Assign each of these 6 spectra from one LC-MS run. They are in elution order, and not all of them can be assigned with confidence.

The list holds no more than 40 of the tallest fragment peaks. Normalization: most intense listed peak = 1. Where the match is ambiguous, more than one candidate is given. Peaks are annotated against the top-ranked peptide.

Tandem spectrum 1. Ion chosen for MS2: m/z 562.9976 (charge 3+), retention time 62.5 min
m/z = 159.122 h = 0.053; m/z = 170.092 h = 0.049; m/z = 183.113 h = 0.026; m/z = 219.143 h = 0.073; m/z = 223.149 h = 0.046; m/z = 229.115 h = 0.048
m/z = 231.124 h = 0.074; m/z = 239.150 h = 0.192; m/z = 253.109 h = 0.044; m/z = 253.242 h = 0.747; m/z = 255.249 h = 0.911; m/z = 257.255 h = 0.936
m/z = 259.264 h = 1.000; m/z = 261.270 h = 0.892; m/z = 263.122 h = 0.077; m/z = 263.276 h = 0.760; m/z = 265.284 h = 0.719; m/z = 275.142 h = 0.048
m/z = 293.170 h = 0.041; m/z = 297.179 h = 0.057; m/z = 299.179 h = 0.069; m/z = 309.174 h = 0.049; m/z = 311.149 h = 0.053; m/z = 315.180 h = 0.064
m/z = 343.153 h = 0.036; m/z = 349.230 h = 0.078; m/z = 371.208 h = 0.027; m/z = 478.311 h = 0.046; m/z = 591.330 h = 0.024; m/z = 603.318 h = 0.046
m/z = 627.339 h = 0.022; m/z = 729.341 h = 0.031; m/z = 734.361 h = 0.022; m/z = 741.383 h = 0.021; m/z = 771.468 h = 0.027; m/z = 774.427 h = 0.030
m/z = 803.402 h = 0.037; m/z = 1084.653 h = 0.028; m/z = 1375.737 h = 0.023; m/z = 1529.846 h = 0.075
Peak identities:
603.32 → y(5)
803.40 → y(7)
478.31 → b(3)^2+
1084.65 → b(4)
Proposed peptides:
1) [TMTpro]-FK[TMTpro]AEVQSNR (long shot, 30%)
2) something else (likely, 70%)

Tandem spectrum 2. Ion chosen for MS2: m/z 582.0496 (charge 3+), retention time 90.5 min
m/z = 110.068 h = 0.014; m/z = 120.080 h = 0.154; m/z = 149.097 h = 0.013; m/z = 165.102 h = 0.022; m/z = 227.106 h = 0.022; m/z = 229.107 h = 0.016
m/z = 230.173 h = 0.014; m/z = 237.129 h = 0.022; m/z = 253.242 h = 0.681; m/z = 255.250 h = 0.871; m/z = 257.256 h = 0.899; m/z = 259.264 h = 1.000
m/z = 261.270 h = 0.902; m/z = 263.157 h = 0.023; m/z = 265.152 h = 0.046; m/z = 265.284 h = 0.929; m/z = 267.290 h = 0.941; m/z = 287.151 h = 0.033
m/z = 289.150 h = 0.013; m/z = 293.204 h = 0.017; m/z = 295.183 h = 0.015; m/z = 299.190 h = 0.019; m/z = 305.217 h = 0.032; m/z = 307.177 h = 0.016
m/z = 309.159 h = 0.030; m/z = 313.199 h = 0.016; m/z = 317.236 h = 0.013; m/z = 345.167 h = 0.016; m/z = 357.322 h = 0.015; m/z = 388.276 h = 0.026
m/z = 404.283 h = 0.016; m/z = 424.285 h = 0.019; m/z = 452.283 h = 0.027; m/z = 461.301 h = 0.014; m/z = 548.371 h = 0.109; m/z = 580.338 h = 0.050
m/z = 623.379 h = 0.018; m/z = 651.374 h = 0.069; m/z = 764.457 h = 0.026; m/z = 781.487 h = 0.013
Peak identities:
548.37 → y(2)
452.28 → b(1)
580.34 → b(2)
651.37 → b(3)
764.46 → b(4)
424.29 → a(1)
623.38 → a(3)
120.08 → immonium F
Proposed peptides:
1) [TMTpro]-FQALK[TMTpro]PK[TMTpro] (likely, 75%)
2) something else (long shot, 25%)

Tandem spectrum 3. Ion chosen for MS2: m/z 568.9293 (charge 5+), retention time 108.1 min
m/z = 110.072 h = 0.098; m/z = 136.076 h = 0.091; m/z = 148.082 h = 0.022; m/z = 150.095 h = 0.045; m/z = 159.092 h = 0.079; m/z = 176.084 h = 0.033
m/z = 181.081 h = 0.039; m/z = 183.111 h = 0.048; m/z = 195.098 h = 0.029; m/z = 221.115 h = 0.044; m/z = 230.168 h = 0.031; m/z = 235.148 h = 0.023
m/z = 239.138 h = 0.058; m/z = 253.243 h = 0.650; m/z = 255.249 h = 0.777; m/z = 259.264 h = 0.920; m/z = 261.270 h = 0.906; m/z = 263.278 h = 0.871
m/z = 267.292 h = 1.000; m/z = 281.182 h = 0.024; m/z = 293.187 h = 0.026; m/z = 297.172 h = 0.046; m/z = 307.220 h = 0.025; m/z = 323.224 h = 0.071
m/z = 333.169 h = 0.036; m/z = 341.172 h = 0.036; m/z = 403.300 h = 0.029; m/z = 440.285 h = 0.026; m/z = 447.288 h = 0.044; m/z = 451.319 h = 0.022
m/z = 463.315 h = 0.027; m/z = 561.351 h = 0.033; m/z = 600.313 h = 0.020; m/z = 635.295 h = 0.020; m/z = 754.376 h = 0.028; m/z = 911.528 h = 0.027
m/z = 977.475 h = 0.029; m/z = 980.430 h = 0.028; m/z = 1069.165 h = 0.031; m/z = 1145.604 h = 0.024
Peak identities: -
Proposed peptides: no reliable match

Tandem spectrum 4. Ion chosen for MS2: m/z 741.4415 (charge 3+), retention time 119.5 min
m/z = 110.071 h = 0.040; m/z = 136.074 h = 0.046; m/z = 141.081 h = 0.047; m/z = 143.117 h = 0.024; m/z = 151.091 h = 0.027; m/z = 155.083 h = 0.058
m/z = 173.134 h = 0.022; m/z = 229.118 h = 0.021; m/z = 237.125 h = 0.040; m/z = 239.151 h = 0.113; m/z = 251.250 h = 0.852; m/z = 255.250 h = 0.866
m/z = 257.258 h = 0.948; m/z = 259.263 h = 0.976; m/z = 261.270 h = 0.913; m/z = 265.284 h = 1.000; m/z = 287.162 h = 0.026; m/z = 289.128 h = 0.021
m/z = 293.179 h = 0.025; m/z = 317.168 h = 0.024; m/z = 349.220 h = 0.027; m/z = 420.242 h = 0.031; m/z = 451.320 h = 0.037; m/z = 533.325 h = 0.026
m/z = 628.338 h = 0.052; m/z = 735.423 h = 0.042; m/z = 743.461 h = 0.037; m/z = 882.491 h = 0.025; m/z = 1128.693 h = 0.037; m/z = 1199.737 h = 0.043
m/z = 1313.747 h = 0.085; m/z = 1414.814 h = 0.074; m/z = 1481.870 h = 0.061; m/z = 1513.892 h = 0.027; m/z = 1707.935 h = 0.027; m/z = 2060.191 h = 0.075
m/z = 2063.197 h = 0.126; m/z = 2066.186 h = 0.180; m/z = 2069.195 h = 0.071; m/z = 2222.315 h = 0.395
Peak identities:
451.32 → y(1)
420.24 → b(1)
533.33 → b(2)
735.42 → b(4)
882.49 → b(5)
2222.32 → precursor
Proposed peptides:
1) [TMTpro]-DLTTFLESQK[TMTpro]K[TMTpro] (toss-up, 60%)
2) something else (toss-up, 40%)

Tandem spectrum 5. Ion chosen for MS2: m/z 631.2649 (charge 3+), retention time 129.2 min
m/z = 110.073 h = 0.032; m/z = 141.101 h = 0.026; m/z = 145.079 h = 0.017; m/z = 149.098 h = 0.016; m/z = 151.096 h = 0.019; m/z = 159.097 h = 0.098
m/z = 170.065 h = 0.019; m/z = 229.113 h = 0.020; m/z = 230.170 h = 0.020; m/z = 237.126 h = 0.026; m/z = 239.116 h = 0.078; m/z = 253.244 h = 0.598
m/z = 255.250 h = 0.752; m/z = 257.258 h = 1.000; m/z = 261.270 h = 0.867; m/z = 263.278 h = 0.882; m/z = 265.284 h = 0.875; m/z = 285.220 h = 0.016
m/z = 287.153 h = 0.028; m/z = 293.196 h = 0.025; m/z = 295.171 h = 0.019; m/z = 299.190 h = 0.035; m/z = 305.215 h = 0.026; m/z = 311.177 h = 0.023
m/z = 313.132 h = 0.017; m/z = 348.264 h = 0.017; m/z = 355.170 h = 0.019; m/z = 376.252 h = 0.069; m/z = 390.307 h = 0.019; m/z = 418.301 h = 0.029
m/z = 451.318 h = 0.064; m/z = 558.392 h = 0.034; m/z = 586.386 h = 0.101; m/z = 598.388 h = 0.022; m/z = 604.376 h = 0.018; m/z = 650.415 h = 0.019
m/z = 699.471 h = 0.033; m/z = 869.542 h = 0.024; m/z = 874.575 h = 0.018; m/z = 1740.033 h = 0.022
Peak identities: -
Proposed peptides: no peptide assigned

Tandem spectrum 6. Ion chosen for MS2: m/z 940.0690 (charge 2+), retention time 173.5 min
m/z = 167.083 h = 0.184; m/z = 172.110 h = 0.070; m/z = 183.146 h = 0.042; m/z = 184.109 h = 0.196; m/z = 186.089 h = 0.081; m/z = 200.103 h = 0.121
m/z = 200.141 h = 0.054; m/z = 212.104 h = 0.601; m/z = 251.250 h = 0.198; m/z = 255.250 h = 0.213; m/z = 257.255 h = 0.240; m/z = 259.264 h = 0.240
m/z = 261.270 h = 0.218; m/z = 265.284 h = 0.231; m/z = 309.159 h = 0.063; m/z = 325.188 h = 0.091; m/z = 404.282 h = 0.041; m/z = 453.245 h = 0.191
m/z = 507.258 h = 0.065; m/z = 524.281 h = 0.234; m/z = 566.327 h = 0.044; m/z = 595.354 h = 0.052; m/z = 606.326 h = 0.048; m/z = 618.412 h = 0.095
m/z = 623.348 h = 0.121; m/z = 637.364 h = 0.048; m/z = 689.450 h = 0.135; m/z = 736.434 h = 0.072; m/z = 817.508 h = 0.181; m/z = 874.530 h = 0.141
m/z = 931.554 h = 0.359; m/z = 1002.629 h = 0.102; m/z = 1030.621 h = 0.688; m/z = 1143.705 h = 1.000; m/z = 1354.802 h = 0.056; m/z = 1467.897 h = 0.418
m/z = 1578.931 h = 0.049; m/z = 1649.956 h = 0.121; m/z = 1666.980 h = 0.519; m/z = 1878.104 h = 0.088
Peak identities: -
Proposed peptides: no confident match

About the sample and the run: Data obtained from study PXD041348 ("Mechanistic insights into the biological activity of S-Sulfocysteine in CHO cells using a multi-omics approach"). organism=Cricetulus griseus. Cell pellets lysed in RIPA, reduced/alkylated, on-bead trypsin digestion (KingFisher), TMTpro 16plex labeling, mixed, high-pH reversed-phase fractionation; nanoLC on Aurora C18 column with timsTOF Pro in DDA-PASEF positive mode. The sample: run type: fraction series; strain: CHO-K1 GS; material: cells; extract: tryptic peptides, high pH reversed-phase fraction; fraction: fraction 4. Proteolysis: trypsin. Measured on timsTOF Pro.